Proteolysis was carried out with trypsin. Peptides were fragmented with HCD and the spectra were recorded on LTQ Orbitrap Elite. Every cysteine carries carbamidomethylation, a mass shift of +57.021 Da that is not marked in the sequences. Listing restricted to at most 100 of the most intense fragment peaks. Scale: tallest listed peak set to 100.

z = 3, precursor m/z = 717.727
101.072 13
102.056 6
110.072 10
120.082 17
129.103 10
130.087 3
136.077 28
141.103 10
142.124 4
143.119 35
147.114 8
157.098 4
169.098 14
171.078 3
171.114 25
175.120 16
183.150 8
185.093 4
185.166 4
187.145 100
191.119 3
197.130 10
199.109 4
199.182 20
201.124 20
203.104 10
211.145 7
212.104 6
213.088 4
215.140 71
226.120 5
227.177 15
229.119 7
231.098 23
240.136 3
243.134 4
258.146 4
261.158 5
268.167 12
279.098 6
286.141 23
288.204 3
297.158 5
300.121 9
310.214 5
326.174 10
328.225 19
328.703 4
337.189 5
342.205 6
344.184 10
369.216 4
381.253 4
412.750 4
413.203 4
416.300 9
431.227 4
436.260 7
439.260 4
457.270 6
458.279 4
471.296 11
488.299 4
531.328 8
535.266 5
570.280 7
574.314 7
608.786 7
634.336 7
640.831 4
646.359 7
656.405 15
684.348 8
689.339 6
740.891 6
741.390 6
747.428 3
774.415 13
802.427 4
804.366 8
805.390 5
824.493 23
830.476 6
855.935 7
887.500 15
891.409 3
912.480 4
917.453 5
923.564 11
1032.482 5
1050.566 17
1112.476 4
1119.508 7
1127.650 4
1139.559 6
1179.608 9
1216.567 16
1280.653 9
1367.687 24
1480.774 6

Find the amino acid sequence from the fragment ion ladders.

In neutral form, the 3+ precursor at m/z 717.727 has a mass of 2150.159 Da.

From the C-terminus, the y series, with water plus one proton (19.018) as its origin:
y1 175.120: +156.102 = R
y2 288.204: +113.084 = L/I
y3 416.300: +128.096 = K
y4 531.328: +115.028 = D
y5 646.359: +115.031 = D
y6 774.415: +128.056 = Q
y7 887.500: +113.085 = L/I
y8 1050.566: +163.066 = Y
y9 1179.608: +129.042 = E
y10 1280.653: +101.045 = T
y11 1367.687: +87.034 = S
y12 1480.774: +113.087 = L/I
Delta (MH+ - last y): 670.39 = an unassigned stretch

b ions, from the N-terminus, starting at a proton (1.007):
b2 215.140: +214.133 = tentatively L/I + T, order unknown
b3 328.225: +113.085 = L/I

b 328.225 plus y 1480.774 differs from the neutral mass plus two protons by 343.17 = an unassigned stretch

Reading, N- to C-terminus: <gap 214.133>L<gap 343.17>LSTEYLQDDKLR (unresolved stretches are given as masses). L is written for L/I.

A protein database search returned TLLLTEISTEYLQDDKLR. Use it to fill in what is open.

The gap of 214.133 is TL, calculated 214.132.
The gap of 343.17 is LTE, calculated 343.174.
Calculated mass 2150.147 Da; observed 2150.159 Da.

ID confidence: 0.99
Explained peaks:
imm(Q): 101.072
imm(E): 102.056
imm(Y): 136.077
y1: 175.120
a2: 187.145
b2-H2O: 197.130
b2: 215.140
y2: 288.204
b3-H2O: 310.214
int. LTE-H2O: 326.174
b3: 328.225
int. LTE: 344.184
y3: 416.300
int. LLTE: 457.270
y4: 531.328
y10++: 640.831
y5: 646.359
y11++: 684.348
y12++: 740.891
y12++ iso1: 741.390
y6: 774.415
y14++: 855.935
y7: 887.500
y15++: 912.480
y8: 1050.566
y9: 1179.608
y10: 1280.653
y11: 1367.687
y12: 1480.774